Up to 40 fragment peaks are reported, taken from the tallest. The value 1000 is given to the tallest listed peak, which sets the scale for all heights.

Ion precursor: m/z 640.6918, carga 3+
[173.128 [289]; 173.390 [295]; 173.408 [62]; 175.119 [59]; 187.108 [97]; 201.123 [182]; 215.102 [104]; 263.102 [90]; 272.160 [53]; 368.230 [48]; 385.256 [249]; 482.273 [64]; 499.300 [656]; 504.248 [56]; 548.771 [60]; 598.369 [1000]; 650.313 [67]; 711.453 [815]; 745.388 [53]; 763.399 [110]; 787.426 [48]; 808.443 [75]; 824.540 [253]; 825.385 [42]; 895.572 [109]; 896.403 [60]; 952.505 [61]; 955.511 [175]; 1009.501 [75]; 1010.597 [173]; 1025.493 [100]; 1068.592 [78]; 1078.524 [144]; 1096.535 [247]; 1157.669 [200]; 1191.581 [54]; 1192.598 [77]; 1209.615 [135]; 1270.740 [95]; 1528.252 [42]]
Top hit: SLASYQIFDALLVNPLR
How sure: confident
Other possibilities: none
Precursor error: +1.0 ppm; Share of listed intensity explained: 80%; Bonds covered: 12 of 16; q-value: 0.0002; From protein: Alpha,alpha-trehalose-phosphate synthase [UDP-forming] (otsA, A0A0D8FXC2); Protein positions: 352-368; Species: Ferrimicrobium acidiphilum; Neutral mass: 1919.054 Da
Peak identities: y1+ +R = 175.119, y3+ +PL = 385.256, y4+ +N = 499.300, y5+ +V = 598.369, y6+ +L = 711.453, y7+ +L = 824.540, y8+ +A = 895.572, y9+ +D = 1010.597, y10+ +F = 1157.669, y11+ +I = 1270.740, b2+ +SL = 201.123, b3+ +A = 272.160, b6+ +SYQ = 650.313, b7+ +I = 763.399, b9+ +FD = 1025.493, b10+ +A = 1096.535, b11+ +L = 1209.615, y3-NH3+ = 368.230, y4-NH3+ = 482.273, b5-H2O+ = 504.248, b7-H2O+ = 745.388, b10-H2O+ = 1078.524, b11-NH3+ = 1192.598, a2+ = 173.128, int. FD = 263.102

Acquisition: Source organism: Ferrimicrobium acidiphilum DSM 19497. Recorded for this sample: run type: fraction series; strain: DSM 19497; material: cells; fraction: basic reverse phase fraction 07. The sample was digested using trypsin. Precursors were fragmented using HCD; instrument: Orbitrap Fusion.